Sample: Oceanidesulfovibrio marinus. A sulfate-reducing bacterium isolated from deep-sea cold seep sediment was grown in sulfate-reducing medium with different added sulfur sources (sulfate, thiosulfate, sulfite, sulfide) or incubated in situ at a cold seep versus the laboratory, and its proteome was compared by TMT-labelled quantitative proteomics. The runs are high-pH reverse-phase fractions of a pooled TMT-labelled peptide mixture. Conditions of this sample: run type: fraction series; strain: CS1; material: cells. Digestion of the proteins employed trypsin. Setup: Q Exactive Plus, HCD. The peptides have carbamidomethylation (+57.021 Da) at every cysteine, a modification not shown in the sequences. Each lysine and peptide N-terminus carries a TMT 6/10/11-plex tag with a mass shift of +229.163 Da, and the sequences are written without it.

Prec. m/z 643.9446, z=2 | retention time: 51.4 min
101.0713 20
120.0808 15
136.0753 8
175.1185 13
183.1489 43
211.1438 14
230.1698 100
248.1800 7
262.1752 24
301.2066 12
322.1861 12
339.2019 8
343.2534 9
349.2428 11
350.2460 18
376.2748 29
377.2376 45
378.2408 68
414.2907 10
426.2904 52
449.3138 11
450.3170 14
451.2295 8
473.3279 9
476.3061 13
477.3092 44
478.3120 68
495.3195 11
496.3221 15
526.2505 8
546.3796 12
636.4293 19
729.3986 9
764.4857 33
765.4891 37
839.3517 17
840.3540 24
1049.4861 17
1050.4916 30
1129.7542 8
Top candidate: AITLLGLK
Reliability: strong, 90%
Error: +0.6 ppm | Share of listed intensity explained: 18% | Backbone bonds with an ion: 4 of 7 | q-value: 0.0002
Interpreted peaks: 230.17: tag ion, 301.21: b1, 376.27: y1, 414.29: b2, 546.38: y3